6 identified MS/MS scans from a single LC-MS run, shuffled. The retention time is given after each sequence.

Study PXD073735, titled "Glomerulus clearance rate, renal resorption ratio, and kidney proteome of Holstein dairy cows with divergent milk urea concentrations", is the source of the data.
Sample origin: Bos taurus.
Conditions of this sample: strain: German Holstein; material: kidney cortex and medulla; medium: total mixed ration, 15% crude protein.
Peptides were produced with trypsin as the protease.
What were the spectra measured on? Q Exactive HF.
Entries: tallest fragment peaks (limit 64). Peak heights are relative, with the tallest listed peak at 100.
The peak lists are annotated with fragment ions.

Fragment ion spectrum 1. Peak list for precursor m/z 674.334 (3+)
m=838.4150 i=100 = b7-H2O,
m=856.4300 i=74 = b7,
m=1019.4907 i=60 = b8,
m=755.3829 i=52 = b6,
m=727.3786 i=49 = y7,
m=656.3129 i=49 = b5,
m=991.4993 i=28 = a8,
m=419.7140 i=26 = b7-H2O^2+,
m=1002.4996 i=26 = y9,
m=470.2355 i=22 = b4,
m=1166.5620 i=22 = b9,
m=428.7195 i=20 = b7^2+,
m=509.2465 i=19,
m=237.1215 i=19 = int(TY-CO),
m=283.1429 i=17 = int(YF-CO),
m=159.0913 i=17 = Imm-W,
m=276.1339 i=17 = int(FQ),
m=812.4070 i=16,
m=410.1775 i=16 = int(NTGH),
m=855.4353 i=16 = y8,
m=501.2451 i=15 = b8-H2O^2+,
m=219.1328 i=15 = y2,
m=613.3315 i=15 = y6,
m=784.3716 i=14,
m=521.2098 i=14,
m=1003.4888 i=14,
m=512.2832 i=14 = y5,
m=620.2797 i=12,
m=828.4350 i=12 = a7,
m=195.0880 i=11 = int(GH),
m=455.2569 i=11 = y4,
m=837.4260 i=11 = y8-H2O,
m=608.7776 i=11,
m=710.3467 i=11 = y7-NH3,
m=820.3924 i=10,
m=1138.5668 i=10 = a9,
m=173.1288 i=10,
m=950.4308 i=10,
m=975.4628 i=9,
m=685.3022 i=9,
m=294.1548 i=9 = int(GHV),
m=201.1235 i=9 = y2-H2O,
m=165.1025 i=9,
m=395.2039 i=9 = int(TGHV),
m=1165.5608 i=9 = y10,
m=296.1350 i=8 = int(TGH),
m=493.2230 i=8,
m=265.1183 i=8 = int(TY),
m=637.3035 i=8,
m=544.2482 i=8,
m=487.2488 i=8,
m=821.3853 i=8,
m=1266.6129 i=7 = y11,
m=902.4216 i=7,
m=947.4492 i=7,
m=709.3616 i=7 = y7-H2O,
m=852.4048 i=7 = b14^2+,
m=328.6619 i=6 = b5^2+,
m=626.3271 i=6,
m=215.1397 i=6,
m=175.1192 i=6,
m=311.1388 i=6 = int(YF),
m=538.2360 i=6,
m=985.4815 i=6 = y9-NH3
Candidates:
- RPSEWVTYFQNTGHVSL, 99%
RT (min): 85.4

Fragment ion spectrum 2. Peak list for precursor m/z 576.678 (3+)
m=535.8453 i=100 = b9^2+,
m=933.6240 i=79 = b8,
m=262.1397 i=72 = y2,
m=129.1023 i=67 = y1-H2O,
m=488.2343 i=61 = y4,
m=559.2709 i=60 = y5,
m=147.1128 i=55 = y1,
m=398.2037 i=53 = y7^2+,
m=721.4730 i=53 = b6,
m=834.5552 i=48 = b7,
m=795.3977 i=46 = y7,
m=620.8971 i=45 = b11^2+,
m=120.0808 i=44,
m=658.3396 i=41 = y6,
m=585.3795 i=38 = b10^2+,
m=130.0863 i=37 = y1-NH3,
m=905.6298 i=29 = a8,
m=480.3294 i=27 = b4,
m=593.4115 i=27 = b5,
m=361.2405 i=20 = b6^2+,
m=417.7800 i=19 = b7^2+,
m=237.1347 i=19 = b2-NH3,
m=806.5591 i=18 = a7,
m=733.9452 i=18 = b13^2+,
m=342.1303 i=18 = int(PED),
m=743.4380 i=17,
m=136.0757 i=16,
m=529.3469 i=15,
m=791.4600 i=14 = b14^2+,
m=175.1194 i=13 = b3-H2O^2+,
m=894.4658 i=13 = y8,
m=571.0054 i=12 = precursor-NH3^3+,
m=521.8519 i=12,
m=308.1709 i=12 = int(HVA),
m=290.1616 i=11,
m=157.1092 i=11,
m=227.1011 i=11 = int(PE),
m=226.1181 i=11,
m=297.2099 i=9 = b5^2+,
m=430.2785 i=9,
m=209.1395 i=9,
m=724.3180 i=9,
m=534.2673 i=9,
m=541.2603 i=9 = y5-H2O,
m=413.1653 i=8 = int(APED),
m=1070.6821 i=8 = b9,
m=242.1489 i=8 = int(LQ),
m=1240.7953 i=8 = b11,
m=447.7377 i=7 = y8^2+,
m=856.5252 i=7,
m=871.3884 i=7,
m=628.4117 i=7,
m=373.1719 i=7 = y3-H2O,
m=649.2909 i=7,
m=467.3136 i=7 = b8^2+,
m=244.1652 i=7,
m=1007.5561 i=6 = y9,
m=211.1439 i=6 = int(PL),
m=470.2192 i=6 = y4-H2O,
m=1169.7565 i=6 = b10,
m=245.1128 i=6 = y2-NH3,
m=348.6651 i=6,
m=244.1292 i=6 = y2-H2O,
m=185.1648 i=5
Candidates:
- RPLILQLVHVAPEDK, 99%
RT (min): 88.9

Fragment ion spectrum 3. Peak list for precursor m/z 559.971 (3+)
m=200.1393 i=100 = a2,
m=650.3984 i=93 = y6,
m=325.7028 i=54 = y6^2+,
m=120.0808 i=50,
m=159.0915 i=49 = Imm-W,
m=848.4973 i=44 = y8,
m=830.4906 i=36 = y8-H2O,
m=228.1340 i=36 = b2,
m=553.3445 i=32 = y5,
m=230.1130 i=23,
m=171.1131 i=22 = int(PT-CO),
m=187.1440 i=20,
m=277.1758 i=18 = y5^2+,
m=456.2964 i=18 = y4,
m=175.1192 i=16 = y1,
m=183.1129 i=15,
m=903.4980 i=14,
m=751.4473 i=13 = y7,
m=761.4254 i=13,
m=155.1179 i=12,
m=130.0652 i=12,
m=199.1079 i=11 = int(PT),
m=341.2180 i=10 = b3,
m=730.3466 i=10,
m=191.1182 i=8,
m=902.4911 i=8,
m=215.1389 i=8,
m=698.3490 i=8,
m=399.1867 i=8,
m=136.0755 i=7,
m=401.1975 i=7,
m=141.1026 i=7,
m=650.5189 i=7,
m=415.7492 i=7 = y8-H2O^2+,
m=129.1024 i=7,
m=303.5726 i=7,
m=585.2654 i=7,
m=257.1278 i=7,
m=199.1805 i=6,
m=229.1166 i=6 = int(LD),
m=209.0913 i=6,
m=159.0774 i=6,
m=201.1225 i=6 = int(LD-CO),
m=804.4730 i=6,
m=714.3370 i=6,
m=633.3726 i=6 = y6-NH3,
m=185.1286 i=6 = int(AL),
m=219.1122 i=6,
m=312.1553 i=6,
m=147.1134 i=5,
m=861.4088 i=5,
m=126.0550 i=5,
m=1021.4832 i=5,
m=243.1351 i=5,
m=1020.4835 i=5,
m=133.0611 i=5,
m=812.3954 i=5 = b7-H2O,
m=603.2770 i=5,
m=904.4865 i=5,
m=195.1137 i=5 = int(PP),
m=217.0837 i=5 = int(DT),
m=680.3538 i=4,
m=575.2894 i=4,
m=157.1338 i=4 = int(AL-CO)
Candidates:
- NILDTSWPTPPPALR, 99%
RT (min): 81.1

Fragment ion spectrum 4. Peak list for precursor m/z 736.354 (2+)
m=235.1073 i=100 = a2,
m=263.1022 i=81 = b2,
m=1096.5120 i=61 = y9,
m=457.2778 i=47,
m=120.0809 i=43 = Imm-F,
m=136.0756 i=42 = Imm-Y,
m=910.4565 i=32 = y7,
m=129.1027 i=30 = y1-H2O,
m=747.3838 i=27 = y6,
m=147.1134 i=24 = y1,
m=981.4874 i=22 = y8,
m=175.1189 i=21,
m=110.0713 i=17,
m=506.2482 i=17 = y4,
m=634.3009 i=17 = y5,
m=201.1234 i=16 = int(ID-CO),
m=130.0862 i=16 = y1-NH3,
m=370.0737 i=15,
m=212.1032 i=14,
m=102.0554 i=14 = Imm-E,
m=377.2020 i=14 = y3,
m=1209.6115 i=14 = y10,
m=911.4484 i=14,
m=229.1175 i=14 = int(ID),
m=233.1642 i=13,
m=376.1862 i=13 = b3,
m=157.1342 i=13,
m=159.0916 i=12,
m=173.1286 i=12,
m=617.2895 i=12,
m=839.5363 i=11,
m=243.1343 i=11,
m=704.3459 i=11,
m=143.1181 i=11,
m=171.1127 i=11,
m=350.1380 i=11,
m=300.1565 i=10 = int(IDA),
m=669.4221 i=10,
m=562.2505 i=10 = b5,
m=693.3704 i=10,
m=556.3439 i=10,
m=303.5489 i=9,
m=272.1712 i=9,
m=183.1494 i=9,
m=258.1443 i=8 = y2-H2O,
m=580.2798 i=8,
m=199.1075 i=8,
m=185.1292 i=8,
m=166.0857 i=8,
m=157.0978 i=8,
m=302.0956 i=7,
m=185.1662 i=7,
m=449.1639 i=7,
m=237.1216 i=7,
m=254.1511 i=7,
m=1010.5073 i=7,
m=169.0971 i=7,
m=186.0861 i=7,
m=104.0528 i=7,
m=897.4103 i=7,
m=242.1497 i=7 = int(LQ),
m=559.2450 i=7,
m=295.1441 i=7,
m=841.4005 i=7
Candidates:
- DFIDAYLQETEK, 99%
RT (min): 78.8

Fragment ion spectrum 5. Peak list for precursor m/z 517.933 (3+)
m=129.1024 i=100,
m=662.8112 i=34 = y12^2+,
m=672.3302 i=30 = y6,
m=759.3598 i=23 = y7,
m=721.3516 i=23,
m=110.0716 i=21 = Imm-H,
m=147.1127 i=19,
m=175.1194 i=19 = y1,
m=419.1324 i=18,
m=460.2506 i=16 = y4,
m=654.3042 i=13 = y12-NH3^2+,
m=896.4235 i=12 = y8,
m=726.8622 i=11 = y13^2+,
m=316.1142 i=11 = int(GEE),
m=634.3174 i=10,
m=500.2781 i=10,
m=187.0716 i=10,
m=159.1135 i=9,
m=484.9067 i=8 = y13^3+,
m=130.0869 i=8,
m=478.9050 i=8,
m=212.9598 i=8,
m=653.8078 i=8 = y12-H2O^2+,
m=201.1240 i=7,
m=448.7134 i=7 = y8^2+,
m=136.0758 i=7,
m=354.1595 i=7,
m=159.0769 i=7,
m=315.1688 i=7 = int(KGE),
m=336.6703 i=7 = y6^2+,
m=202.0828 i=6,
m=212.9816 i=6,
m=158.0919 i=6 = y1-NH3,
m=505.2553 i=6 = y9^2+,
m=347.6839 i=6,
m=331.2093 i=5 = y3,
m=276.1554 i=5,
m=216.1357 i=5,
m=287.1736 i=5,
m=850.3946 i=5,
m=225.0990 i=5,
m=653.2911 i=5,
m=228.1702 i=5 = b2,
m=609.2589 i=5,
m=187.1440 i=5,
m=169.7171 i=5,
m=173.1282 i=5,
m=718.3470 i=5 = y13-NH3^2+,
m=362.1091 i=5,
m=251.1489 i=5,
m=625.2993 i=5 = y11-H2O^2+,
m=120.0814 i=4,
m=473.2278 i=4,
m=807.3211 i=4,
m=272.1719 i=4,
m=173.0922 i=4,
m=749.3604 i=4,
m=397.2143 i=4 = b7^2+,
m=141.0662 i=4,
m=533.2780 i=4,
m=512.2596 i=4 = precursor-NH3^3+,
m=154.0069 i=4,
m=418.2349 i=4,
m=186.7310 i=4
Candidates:
- VKGEELHSPDEGVR, 90%
RT (min): 26.3

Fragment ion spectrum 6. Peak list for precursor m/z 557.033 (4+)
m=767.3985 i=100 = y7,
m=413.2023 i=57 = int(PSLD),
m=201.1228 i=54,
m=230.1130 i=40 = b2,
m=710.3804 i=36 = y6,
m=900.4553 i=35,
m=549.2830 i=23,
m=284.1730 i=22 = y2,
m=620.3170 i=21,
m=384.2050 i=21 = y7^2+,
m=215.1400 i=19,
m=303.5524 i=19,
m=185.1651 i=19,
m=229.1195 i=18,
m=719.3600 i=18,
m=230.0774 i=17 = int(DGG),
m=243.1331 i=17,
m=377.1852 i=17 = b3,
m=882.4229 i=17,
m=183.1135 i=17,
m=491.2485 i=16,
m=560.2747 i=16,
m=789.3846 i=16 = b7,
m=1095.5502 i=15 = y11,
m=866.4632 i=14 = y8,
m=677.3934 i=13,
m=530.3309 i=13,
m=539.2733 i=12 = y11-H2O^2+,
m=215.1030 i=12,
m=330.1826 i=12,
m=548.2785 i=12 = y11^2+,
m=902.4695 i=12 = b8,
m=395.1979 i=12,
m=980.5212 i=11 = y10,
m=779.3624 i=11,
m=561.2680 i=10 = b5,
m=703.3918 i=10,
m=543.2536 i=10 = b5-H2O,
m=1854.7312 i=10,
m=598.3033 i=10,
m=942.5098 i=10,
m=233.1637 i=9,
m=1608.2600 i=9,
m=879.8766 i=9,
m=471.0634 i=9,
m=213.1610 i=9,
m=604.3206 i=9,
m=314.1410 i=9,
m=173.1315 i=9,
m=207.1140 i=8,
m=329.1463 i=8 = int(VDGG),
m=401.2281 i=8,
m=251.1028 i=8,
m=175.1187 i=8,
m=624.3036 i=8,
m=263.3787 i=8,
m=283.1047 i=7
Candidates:
- TQFPSLDIEVDGGVGPDTIHK, 99%
RT (min): 83.3